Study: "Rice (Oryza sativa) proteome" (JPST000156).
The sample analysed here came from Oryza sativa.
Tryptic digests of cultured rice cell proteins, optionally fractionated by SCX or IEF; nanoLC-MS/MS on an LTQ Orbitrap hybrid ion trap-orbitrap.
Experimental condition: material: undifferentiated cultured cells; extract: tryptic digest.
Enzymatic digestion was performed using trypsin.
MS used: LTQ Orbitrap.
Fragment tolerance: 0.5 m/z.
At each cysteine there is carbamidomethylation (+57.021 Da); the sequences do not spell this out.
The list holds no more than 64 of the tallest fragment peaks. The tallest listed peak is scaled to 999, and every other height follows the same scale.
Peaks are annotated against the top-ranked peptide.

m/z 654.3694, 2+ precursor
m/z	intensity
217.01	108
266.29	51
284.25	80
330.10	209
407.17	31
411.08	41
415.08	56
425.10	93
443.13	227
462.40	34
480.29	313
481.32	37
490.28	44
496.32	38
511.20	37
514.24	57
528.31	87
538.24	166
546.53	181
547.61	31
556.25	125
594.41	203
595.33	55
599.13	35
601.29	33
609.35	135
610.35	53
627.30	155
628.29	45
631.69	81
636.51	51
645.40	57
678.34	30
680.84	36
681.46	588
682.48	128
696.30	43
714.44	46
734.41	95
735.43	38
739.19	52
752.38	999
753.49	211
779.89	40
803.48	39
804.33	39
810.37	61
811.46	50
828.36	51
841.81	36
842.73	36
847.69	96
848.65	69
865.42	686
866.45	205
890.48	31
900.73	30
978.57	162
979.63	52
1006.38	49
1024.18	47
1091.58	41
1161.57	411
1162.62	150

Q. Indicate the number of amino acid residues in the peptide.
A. Residue count: 12.

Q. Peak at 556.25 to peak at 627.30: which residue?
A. Measured gap 71.05 versus residue mass 71.04: a match to alanine (A).

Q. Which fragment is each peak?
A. 284.25 [y2], 480.29 [y4], 594.41 [y5], 681.46 [y6], 752.38 [y7], 865.42 [y8], 978.57 [y9], 1091.58 [y10], 546.53 [y10^2+], 217.01 [b2], 330.10 [b3], 443.13 [b4], 556.25 [b5], 627.30 [b6], 714.44 [b7], 828.36 [b8], 1161.57 [b11], 734.41 [y7-H2O], 425.10 [b4-H2O], 538.24 [b5-H2O], 609.35 [b6-H2O], 696.30 [b7-H2O], 810.37 [b8-H2O], 528.31 [a5], 645.40 [parent-H2O^2+], 481.32 [y4 isotope], 595.33 [y5 isotope], 610.35 [b6-H2O isotope], 628.29 [b6 isotope], 682.48 [y6 isotope], 753.49 [y7 isotope], 866.45 [y8 isotope], 979.63 [y9 isotope], 1162.62 [b11 isotope]

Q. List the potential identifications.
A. {"SELLLASNPVHK": "99%"}

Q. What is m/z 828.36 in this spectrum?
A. m/z: 828.36 | Ion: b8 | Description: the first 8 residues (SELLLASN), charge 1+

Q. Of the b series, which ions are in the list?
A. b2, b3, b4, b5, b6, b7, b8 and b11.

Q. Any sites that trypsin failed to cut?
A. No, none.

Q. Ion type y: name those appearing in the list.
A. y2, y4, y5, y6, y7, y8, y9 and y10.